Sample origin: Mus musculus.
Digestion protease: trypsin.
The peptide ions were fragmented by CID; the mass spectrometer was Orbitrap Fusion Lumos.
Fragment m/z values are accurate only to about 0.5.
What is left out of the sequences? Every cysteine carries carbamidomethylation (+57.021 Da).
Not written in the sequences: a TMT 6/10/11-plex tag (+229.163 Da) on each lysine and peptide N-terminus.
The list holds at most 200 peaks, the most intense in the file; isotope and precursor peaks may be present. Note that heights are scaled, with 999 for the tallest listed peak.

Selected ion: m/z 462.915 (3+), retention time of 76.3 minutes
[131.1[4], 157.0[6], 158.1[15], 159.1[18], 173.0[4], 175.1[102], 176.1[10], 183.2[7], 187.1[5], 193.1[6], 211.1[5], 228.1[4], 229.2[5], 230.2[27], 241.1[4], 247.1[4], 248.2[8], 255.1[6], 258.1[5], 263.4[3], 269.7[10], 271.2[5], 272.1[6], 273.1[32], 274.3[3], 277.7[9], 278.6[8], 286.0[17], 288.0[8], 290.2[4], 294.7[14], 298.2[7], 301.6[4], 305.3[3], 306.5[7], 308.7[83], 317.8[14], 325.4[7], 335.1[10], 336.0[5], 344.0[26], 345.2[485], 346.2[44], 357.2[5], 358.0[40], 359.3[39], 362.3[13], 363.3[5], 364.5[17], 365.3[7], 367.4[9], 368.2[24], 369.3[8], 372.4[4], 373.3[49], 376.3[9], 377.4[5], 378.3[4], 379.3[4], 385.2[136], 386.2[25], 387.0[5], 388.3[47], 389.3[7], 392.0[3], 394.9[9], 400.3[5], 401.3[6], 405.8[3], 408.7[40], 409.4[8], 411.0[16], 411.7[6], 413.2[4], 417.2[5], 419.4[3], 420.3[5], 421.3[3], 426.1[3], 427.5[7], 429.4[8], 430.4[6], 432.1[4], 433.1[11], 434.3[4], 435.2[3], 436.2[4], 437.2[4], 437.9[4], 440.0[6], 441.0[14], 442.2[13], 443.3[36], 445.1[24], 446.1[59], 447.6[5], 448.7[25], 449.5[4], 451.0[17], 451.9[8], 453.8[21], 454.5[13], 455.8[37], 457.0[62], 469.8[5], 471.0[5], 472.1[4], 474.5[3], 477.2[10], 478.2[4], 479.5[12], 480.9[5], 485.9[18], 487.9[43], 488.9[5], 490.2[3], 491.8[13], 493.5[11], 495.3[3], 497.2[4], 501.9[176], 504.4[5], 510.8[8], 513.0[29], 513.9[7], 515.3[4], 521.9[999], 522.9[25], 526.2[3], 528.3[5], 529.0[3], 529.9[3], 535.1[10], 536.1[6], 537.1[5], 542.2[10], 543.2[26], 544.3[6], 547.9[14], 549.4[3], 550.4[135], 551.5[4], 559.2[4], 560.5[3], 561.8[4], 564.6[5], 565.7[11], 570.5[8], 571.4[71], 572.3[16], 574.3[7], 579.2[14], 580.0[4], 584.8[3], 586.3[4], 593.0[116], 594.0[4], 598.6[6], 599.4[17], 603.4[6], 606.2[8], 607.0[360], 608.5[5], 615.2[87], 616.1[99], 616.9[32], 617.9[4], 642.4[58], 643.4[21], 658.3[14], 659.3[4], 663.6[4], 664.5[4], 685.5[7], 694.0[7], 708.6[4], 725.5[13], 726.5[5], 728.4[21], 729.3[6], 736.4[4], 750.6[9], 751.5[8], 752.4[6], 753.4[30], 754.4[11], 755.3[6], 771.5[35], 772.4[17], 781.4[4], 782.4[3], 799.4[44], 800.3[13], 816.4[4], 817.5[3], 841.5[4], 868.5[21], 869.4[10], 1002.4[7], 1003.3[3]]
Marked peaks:
mz,ion
175.1,y1
385.2,y3
571.4,y4
642.4,y5
771.5,y6
521.9,y8 2+
345.2,b1
308.7,b3 2+
373.3,b4 2+
408.7,b5 2+
501.9,b6 2+
550.4,b7 2+
607.0,b8 2+
368.2,y3-NH3
753.4,y6-H2O
728.4,b4-NH3
799.4,b5-NH3
369.3,y3-NH3 isotope
572.3,y4 isotope
643.4,y5 isotope
729.3,b4-NH3 isotope
754.4,y6-H2O isotope
772.4,y6 isotope
800.3,b5-NH3 isotope
Sequence: DDREAWPLR (secure, 99%)
Formula: C58[13C]4H96N17[15N]O18 | Protein: 5,6-dihydroxyindole-2-carboxylic acid oxidase (Tyrp1, P07147) | Location: 85-93 | Organism: Mus musculus | Measured neutral mass: 1385.723 Da